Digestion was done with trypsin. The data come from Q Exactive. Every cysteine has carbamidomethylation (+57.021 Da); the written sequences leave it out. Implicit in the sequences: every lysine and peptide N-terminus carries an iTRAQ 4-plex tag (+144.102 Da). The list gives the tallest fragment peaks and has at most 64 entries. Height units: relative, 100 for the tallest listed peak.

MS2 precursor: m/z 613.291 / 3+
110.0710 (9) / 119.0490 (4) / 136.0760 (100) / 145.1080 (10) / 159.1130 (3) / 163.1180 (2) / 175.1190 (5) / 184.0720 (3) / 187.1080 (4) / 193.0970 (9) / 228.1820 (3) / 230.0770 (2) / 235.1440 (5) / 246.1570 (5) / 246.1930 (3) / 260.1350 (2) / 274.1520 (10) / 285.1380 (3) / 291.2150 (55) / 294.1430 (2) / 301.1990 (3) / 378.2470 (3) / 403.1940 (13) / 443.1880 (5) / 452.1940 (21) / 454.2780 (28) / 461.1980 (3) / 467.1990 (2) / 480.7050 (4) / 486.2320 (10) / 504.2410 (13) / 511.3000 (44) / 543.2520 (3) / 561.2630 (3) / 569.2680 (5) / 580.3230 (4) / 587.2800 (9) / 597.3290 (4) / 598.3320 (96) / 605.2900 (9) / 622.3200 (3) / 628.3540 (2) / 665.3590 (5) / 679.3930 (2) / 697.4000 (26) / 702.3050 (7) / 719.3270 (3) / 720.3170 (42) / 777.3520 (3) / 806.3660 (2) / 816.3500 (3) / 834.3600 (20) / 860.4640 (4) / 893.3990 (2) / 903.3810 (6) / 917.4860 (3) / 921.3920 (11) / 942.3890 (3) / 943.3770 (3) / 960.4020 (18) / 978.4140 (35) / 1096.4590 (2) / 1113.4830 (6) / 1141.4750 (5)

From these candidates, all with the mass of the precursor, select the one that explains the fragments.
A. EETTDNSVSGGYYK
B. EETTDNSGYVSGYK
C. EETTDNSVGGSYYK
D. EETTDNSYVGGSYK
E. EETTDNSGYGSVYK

Answer B: EETTDNSGYVSGYK. b and y ions with a match: 10 for A, 16 for B, 10 for C, 11 for D and 14 for E.

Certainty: high, 99%
Peak assignments:
| m/z | ion |
|---|---|
| 291.2150 | y1 |
| 454.2780 | y2 |
| 511.3000 | y3 |
| 598.3320 | y4 |
| 697.4000 | y5 |
| 860.4640 | y6 |
| 917.4860 | y7 |
| 274.1520 | b1 |
| 403.1940 | b2 |
| 504.2410 | b3 |
| 605.2900 | b4 |
| 720.3170 | b5 |
| 834.3600 | b6 |
| 921.3920 | b7 |
| 978.4140 | b8 |
| 1141.4750 | b9 |
| 580.3230 | y4-H2O |
| 679.3930 | y5-H2O |
| 486.2320 | b3-H2O |
| 587.2800 | b4-H2O |
| 702.3050 | b5-H2O |
| 816.3500 | b6-H2O |
| 903.3810 | b7-H2O |
| 960.4020 | b8-H2O |
| 246.1570 | a1 |
| 806.3660 | a6 |
| 893.3990 | a7 |
| 1113.4830 | a9 |
| 159.1130 | internal-VS-CO |
| 187.1080 | internal-VS |
| 230.0770 | internal-DN |
| 136.0760 | imm Y |
| 145.1080 | cleaved tag |